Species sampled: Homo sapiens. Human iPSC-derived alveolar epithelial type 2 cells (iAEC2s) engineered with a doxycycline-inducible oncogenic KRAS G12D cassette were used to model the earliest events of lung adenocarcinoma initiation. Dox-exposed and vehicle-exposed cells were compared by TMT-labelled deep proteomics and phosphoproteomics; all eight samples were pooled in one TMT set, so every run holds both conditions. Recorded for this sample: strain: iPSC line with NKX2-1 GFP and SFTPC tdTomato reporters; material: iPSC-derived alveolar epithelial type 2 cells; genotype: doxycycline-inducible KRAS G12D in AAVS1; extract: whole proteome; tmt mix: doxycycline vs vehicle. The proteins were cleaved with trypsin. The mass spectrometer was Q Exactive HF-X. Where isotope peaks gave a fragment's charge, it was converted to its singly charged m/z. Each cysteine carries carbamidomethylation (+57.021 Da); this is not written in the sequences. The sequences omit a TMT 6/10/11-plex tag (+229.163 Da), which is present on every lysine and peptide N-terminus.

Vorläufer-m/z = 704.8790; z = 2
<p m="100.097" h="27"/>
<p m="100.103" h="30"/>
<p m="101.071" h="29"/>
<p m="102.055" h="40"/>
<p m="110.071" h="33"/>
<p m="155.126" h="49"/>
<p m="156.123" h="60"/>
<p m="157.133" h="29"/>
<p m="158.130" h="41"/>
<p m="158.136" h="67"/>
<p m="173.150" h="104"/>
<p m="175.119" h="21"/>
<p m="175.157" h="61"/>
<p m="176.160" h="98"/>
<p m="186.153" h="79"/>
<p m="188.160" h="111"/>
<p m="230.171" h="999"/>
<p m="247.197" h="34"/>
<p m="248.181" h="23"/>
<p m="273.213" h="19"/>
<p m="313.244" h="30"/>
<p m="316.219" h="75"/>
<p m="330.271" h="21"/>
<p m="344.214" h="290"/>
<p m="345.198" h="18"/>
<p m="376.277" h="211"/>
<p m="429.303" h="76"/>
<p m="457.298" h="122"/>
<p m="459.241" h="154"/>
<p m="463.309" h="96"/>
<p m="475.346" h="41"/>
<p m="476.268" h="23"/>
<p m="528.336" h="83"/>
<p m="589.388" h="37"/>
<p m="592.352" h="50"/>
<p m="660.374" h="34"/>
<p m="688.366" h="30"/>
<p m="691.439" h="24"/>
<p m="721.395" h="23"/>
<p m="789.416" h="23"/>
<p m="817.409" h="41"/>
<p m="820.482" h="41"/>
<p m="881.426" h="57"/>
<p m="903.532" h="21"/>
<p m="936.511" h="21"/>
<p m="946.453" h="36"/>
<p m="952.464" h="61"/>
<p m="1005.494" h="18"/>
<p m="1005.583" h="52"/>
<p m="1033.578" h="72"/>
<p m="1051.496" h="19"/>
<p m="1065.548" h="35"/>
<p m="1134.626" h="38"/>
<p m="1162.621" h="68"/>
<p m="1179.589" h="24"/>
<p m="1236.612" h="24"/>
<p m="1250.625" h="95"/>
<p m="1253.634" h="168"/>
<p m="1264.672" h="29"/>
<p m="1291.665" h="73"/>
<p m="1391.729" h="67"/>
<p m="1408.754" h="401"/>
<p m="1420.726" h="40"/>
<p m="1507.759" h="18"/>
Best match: NLACEESK, probability 99%
Elemental formula: C53[13C]8H103N13[15N]2O20S
Monoisotopic mass: 1407.7434 Da
Share of listed intensity explained: 56%
Backbone bonds with an ion: 7 of 7
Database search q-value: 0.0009
Taxon: Homo sapiens
Precursor neutral mass: 1407.743 Da
Residues the ladder does not order: none
What each peak is: 376.277 y(1); 463.309 y(2); 592.352 y(3); 721.395 y(4); 881.426 y(5); 952.464 y(6); 1065.548 y(7); 344.214 b(1); 457.298 b(2); 528.336 b(3); 688.366 b(4); 817.409 b(5); 946.453 b(6); 316.219 a(1); 429.303 a(2); 660.374 a(4); 789.416 a(5); 1408.754 parent; 102.055 Imm-E; 230.171 whole tag